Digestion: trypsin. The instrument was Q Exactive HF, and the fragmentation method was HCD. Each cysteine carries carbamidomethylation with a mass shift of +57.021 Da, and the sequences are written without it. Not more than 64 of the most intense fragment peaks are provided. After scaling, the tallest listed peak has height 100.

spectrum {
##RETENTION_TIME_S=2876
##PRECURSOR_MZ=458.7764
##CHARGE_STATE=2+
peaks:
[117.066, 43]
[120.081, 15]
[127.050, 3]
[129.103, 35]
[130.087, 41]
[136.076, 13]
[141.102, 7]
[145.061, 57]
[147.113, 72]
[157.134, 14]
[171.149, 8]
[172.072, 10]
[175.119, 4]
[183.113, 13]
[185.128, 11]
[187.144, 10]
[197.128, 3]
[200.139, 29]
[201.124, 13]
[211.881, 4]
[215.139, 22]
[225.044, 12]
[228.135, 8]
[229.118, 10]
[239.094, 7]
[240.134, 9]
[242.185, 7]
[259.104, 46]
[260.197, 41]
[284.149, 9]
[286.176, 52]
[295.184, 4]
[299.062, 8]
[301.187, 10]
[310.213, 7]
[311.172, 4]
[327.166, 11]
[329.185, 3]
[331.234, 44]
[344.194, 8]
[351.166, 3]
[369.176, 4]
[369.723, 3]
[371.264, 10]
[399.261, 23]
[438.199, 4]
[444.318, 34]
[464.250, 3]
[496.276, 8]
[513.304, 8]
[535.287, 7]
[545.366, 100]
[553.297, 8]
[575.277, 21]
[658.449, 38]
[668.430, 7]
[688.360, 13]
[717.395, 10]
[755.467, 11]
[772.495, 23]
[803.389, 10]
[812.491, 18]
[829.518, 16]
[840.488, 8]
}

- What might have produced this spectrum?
  SGNITLAIK (confident, 99%)

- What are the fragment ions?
  117.066 a2, 127.050 b2-H2O, 129.103 y1-H2O, 130.087 y1-NH3, 145.061 b2, 147.113 y1, 157.134 int(LA-CO), 172.072 int(GN), 185.128 int(LA), 187.144 int(IT-CO), 197.128 int(IT-H2O), 200.139 int(NI-CO), 215.139 int(IT), 228.135 int(NI), 242.185 y2-H2O, 259.104 b3, 260.197 y2, 286.176 int(TLA), 311.172 int(NIT-H2O), 329.185 int(NIT), 331.234 y3, 399.261 int(ITLA), 444.318 y4, 545.366 y5, 658.449 y6, 755.467 y7-NH3, 772.495 y7, 812.491 y8-NH3, 829.518 y8

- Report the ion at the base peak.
  m/z 545.366 = y5; the last 5 residues (TLAIK), charge 1+.

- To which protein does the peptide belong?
  Aspartokinase (dapG, Q18BI5), residues 228 to 236.